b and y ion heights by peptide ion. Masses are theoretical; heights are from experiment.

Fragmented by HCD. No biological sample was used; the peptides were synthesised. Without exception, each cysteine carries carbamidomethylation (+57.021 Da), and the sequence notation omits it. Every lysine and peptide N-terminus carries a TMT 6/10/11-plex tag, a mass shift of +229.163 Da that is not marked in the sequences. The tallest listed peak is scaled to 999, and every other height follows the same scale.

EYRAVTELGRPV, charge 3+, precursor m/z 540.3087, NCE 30
[215.139, 916] [y2]
[339.692, 458] [b3++]
[359.213, 624] [b1]
[375.211, 125] [b4++]
[424.745, 125] [b5++]
[428.262, 333] [y4]
[475.269, 125] [b6++]
[522.276, 125] [b2]
[541.346, 666] [y5]
[596.332, 333] [b8++]
[624.843, 291] [b9++]
[630.857, 999] [y11++]
[670.388, 291] [y6]
[702.893, 125] [b10++]
[771.436, 458] [y7]
[941.541, 208] [y9]

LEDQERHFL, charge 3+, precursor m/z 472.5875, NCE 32
[132.102, 70] [y1]
[279.170, 220] [y2]
[286.669, 20] [y4++]
[343.254, 120] [b1]
[415.219, 70] [y6++]
[416.229, 20] [y3]
[472.297, 160] [b2]
[500.767, 889] [b6++]
[537.254, 10] [y8++]
[569.296, 999] [b7++]
[572.330, 40] [y4]
[587.324, 360] [b3]
[642.830, 120] [b8++]
[701.373, 40] [y5]
[715.382, 30] [b4]
[844.425, 40] [b5]
[1000.526, 40] [b6]

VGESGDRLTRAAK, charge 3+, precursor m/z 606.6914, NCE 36
[329.239, 120] [b1]
[376.276, 160] [y1]
[444.795, 40] [y6++]
[447.313, 80] [y2]
[465.746, 40] [b7++]
[515.303, 200] [b3]
[518.350, 120] [y3]
[522.846, 999] [y7++]
[650.862, 80] [b10++]
[652.386, 160] [y10++]
[721.899, 80] [b12++]
[745.418, 120] [y12++]
[774.383, 519] [b6]

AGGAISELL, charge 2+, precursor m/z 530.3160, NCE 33
[132.102, 60] [y1]
[245.186, 180] [y2]
[301.207, 20] [b1]
[415.250, 40] [b3]
[486.287, 440] [b4]
[599.371, 380] [b5]
[686.403, 230] [b6]
[815.446, 999] [b7]
[928.530, 90] [b8]